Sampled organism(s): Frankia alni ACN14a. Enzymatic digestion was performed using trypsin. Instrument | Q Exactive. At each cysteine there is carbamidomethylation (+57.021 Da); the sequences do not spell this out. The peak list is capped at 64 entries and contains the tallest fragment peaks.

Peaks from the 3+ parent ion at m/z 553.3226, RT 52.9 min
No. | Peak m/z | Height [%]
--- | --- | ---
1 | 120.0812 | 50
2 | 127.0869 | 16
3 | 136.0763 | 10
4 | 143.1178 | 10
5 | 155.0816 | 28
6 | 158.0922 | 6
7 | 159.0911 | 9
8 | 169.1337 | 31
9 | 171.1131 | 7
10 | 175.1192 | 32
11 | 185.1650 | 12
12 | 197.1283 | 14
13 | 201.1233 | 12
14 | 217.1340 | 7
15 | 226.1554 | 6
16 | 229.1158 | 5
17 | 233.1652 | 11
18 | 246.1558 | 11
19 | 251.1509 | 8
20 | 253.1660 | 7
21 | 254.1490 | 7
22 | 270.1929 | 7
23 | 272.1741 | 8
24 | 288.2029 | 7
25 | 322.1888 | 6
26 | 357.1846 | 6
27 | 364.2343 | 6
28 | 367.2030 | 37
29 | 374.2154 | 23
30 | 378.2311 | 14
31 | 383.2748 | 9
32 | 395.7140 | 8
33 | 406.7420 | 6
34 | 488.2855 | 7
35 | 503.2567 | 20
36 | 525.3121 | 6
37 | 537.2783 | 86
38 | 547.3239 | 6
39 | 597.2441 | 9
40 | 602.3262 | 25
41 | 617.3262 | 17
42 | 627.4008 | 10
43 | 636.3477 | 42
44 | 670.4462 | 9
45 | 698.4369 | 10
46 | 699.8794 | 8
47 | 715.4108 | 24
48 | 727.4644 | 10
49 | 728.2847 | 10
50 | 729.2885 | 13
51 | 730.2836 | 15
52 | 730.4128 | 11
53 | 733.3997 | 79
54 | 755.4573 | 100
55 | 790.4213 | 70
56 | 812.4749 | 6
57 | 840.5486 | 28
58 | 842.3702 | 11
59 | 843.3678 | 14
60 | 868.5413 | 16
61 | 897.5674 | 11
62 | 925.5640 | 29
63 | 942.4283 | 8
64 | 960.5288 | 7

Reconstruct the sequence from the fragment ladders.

In neutral form, the 3+ precursor at m/z 553.3226 has a mass of 1656.946 Da.

We read the y series from the C-terminus, starting from water plus a proton (19.018):
y1 175.1192: +156.1014 = R
y2 246.1558: +71.0366 = A
y3 374.2154: +128.0596 = Q
y4 537.2783: +163.0629 = Y
y5 636.3477: +99.0694 = V
y6 733.3997: +97.0520 = P
y7 790.4213: +57.0216 = G
y9 960.5288: +170.1075 = a gap, perhaps A + V, or G + L/I
Spacing between the final y ion and MH+: 697.42 = an open gap

In the b series, reading runs from the N-terminus and begins at a proton (1.007):
b2 270.1929: +269.1856 = a gap, perhaps L/I + R
b3 383.2748: +113.0819 = L/I
b5 627.4008: +244.1260 = a gap, perhaps F + P, or L/I + M
b6 698.4369: +71.0361 = A
b7 755.4573: +57.0204 = G
b8 868.5413: +113.0840 = L/I
b9 925.5640: +57.0227 = G

These singly charged ions give only part of the sequence: <269.1856>L<244.1260>AGLGPVYQAR. Mass does not tell L from I, so L stands for either.

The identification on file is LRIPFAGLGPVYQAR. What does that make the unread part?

269.1856: LR, 269.185 by calculation
244.1260: PF, 244.121 by calculation
Total: 1656.946 Da calculated, 1656.946 Da from the precursor.

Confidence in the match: 0.99
Ion assignments: 755.4573 (b7), 537.2783 (y4), 733.3997 (y6), 790.4213 (y7), 120.0812 (Imm-F), 636.3477 (y5), 367.2030 (y6(2+)), 175.1192 (y1), 169.1337 (int PV-CO), 925.5640 (b9), 840.5486 (a8), 155.0816 (int GP), 374.2154 (y3), 127.0869 (b2-NH3(2+)), 868.5413 (b8), 197.1283 (int PV), 378.2311 (b7(2+)), 897.5674 (a9), 246.1558 (y2), 627.4008 (b5), 727.4644 (a7), 143.1178 (int GL-CO), 136.0763 (Imm-Y), 698.4369 (b6), 383.2748 (b3), 395.7140 (y7(2+)), 270.1929 (b2), 254.1490 (int GPV), 960.5288 (y9), 253.1660 (b2-NH3), 171.1131 (int GL), 547.3239 (prec-H2O(3+)), 158.0922 (y1-NH3), 357.1846 (y3-NH3)
Apparently also in the isolation window: HLCADMLVLVEQAR, 3+, precursor 552.28. Ions: 251.1509 (b2), 503.2567 (y4), 597.2441 (b5), 602.3262 (y5), 715.4108 (y6), 728.2847 (b6)